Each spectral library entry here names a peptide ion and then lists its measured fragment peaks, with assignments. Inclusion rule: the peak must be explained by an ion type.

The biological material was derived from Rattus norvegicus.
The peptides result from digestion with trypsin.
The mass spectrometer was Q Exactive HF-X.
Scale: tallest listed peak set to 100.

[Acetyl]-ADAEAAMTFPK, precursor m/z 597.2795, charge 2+
201.090,21% <a2>
229.080,66% <b2>
244.170,100% <y2>
245.130,7% <FP internal>
272.120,39% <a3>
300.120,72% <b3>
375.170,7% <AAMT internal>
391.240,30% <y3>
411.150,4% <b4-H2O>
429.160,35% <b4>
477.220,3% <MTFP internal>
492.280,14% <y4>
500.200,28% <b5>
571.230,12% <b6>
623.320,19% <y5>
694.360,33% <y6>
747.390,3% <y7-H2O>
765.400,50% <y7>
876.420,6% <y8-H2O>
894.440,24% <y8>
965.460,5% <y9>
1080.510,4% <y10>
Est. probability: 99%

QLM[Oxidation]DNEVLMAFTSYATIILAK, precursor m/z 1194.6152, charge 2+
200.140,13% <y2-H2O>
201.120,20% <y2-NH3>
218.150,41% <y2>
242.150,44% <b2>
244.090,18% <NE internal>
249.120,14% <FT internal>
331.230,49% <y3>
343.160,20% <NEV internal>
359.120,26% <DNE internal>
372.160,63% <b3-NH3>
444.320,78% <y4>
487.190,15% <b4-NH3>
506.150,23% <M[Oxidation]DNE internal>
557.410,14% <y5>
601.230,29% <b5-NH3>
658.450,24% <y6>
729.490,24% <y7>
730.270,100% <b6-NH3>
829.340,29% <b7-NH3>
979.570,31% <y9>
1073.470,15% <b9-NH3>
1080.610,36% <y10>
1185.610,13% <parent-H2O^2+>
1227.690,36% <y11>
1291.590,14% <b11-NH3>
1298.720,35% <y12>
1299.730,40% <y12 isotope>
1429.760,32% <y13>
1542.850,32% <y14>
Est. probability: 85%
Could also be: QLMDNEVLM[Oxidation]AFTSYATIILAK (prob. 15%)

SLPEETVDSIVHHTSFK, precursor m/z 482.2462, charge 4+
201.120,100% <b2>
294.180,28% <y2>
298.140,33% <TVD-H2O internal>
316.150,27% <TVD internal>
342.130,14% <EET-H2O internal>
360.140,12% <EET internal>
378.690,52% <y6^2+>
381.210,20% <y3>
428.230,39% <y7^2+>
457.190,65% <PEET internal>
484.770,19% <y8^2+>
528.280,49% <y9^2+>
556.260,16% <b5>
575.960,14% <y15^3+>
585.800,68% <y10^2+>
601.310,25% <y5-H2O>
619.320,77% <y5>
635.340,14% <y11^2+>
671.290,15% <PEETVD internal>
738.360,20% <b7-H2O>
756.380,78% <b7>
837.430,15% <y7-H2O>
855.450,53% <y7>
968.530,12% <y8>
1170.580,18% <b11>
1171.580,18% <b11 isotope>
Est. probability: 99%